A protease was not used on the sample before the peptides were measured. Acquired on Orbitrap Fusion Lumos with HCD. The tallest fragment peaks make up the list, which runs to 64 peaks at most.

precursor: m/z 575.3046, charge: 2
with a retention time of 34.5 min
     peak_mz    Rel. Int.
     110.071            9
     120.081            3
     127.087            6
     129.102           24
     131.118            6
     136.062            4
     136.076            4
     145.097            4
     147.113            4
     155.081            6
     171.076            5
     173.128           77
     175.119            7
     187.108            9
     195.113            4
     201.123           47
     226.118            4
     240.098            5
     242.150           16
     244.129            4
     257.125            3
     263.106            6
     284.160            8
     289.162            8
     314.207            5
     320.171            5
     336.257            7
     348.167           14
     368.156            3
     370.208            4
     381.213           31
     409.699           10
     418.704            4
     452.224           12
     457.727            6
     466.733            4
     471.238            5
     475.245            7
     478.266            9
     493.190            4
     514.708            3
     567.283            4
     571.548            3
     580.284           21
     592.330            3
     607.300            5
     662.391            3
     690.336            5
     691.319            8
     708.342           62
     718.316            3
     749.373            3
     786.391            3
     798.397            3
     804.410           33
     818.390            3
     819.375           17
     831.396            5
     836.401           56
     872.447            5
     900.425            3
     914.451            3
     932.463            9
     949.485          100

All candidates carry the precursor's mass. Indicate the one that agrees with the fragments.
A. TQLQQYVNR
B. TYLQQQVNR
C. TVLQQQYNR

C: TVLQQQYNR.

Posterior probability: 99%
Fragment assignments:
y_7 949.485
a_2 173.128
y_5 708.342
y_6 836.401
b_2 201.123
y_4 580.284
y_6-NH3 819.375
internal-LQ 242.150
y_3 452.224
y_7-NH3 932.463
y_5-NH3 691.319
y_2 289.162
y_1 175.119
y_7²⁺ 475.245
b_3 314.207
y_6²⁺ 418.704
Imm-Y 136.076
y_7-NH3²⁺ 466.733
internal-LQQ 370.208
internal-QQ 257.125